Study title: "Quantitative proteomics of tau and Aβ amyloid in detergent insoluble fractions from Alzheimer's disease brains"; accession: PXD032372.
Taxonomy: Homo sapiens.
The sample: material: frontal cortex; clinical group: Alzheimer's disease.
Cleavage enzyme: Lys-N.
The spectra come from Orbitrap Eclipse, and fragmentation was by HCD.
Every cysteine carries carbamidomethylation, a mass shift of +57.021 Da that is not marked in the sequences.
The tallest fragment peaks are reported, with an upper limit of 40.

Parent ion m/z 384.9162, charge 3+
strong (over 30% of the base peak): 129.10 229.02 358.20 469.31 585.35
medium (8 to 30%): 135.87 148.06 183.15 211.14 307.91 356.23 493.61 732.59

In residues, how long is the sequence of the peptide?
The peptide has 10 residues.

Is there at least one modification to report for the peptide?
Negative.

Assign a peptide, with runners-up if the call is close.
KLNLVVKPLE
Chance of being right: 99%

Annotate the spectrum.
y1 148.06
PL-CO internal 183.15
PL internal 211.14
b3 356.23
y3 358.20
b4 469.31

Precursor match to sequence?
m/z calculated: 384.9165. Resulting error: -0.9 ppm.

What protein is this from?
Ubiquitin-like protein 4A (UBL4A, P11441), residues 66 to 75.